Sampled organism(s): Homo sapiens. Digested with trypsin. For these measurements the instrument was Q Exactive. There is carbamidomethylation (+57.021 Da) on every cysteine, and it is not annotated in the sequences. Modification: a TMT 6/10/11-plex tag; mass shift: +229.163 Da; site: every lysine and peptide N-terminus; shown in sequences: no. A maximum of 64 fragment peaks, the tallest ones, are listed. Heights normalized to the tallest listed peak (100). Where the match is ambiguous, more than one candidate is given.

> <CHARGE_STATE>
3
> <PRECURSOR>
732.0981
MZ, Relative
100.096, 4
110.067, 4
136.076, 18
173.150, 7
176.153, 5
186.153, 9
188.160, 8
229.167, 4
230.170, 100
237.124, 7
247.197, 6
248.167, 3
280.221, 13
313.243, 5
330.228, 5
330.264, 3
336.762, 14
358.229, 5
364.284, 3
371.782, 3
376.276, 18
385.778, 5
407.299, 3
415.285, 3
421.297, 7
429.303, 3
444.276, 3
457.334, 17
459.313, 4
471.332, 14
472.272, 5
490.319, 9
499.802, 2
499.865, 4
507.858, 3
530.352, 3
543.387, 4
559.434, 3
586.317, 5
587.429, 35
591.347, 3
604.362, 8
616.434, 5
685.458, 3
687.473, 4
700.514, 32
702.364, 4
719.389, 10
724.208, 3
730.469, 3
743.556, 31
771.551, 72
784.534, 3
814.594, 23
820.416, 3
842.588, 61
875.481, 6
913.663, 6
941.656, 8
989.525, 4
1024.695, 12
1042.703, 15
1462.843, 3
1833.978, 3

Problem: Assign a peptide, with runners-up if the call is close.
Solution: KLAAVTYNGVDNNK
Posterior probability: 99%

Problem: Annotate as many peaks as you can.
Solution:
mz,ion
136.076,imm Y
230.170,whole tag
376.276,y1
471.332,b5++
490.319,y2
559.434,a1
587.429,b1
604.362,y3
700.514,b2
702.364,y4-NH3
719.389,y4
743.556,a3
771.551,b3
814.594,a4
842.588,b4
875.481,y6
913.663,a5
941.656,b5
989.525,y7
1024.695,b6-H2O
1042.703,b6

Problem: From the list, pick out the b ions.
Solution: b1, b2, b3, b4, b5 and b6.

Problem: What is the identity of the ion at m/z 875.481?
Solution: Ion: y6. m/z: 875.481. Corresponds to the last 6 residues (GVDNNK), charge 1+.

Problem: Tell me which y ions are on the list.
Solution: y1, y2, y3, y4, y6 and y7.

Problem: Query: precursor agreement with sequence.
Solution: We calculate m/z 732.0981, so the error is -0.1 ppm.